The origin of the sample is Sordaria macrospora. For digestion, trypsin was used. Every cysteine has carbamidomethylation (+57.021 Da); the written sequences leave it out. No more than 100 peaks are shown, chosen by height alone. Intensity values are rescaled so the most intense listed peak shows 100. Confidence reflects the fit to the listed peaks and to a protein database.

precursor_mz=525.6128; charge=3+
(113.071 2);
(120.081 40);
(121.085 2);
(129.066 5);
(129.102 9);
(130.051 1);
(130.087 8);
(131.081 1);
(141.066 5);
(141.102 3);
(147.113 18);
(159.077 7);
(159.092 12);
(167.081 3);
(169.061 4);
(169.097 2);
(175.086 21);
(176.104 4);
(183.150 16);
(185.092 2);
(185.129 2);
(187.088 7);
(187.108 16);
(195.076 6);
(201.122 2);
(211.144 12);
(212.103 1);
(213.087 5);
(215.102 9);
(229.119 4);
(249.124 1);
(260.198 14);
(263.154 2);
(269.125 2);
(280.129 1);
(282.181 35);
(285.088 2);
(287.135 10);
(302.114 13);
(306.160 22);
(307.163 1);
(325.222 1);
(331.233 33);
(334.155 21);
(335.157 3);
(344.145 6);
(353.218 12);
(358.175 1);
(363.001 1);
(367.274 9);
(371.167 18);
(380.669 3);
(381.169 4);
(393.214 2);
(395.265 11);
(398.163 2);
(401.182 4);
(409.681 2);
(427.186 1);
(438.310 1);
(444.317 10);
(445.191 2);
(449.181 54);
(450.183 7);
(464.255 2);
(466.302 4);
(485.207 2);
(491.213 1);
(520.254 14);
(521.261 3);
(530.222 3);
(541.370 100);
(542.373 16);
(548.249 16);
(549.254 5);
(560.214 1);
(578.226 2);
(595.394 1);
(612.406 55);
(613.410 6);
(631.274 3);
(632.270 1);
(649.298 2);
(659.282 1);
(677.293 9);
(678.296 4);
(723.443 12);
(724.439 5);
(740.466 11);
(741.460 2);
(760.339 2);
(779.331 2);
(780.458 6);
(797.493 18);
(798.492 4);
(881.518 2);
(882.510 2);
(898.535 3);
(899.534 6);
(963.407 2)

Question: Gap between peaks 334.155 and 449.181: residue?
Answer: The gap amounts to 115.026; the matching residue is aspartate (D) at residue mass 115.027.

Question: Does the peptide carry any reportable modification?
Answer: Nope.

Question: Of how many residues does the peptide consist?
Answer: Peptide length = 14 residues.

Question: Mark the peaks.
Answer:
120.081,immonium F
121.085,immonium F+i
129.102,y1-18
130.087,y1-17
131.081,int(TG-28)
141.066,int(TG-18)
141.102,int(AP-28)
147.113,y1
159.077,int(TG)
159.092,immonium W
169.097,int(AP)
183.150,int(PI-28)
185.129,int(IA)
187.108,int(DV-28)
201.122,int(VE-28)
211.144,int(PI)
215.102,int(DV)
229.119,int(VE)
260.198,y2
269.125,int(TGQ-18)
282.181,int(API)
287.135,int(TGQ)
302.114,int(WD)
306.160,a2
307.163,a2+i
331.233,y3
334.155,b2
335.157,b2+i
344.145,int(DVE)
353.218,int(APIA)
358.175,int(TGQA)
395.265,int(PIAL)
401.182,int(WDV)
444.317,y4
445.191,int(DVET)
449.181,b3
450.183,b3+i
520.254,a4
521.261,a4+i
530.222,int(WDVE)
541.370,y5
542.373,y5+i
548.249,b4
549.254,b4+i
612.406,y6
613.410,y6+i
649.298,a5
659.282,b5-18
677.293,b5
678.296,b5+i
723.443,y7-17
740.466,y7
780.458,y8-17
797.493,y8
798.492,y8+i
898.535,y9

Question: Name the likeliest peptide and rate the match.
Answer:
#1 FWDVETGQAPIALK (prob. 99%)